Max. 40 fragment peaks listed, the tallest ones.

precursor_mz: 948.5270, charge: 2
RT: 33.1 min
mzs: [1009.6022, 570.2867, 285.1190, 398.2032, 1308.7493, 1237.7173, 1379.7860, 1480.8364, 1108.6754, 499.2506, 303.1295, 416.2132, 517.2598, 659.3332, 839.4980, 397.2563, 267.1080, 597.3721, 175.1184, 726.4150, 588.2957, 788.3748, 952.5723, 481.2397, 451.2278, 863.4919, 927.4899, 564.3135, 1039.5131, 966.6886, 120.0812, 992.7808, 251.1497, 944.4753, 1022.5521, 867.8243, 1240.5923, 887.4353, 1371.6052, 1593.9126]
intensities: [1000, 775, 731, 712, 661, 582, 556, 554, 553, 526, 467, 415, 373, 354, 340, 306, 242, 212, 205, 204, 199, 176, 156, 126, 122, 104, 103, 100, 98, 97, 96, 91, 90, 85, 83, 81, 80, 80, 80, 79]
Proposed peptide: [Carbamyl]-GTTLTAAEVGIIESIHLK
Confidence: confident, 99%
Mods: carbamylation on the N-terminus
Explained intensity: 86%
Protein: Structural maintenance of chromosomes protein 6 (SMC6, Q96SB8)
Residues: 37-54
Species: Homo sapiens
Residues whose order the peaks leave open: G1-T3, S14-I15, H16-K18
Fragment annotation: 251.15 is int(IH), 285.12 is b3-H2O, 303.13 is b3, 397.26 is y3, 398.20 is b4-H2O, 416.21 is b4, 499.25 is b5-H2O, 517.26 is b5, 570.29 is b6-H2O, 588.30 is b6, 597.37 is y5, 659.33 is b7, 726.42 is y6, 788.37 is b8, 839.50 is y7, 887.44 is b9, 944.48 is b10, 952.57 is y8, 1009.60 is y9, 1108.68 is y10, 1237.72 is y11, 1308.75 is y12, 1379.79 is y13, 1480.84 is y14, 1593.91 is y15

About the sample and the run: Organism(s): Homo sapiens. Digestion of the proteins employed trypsin. Precursor fragmentation: HCD.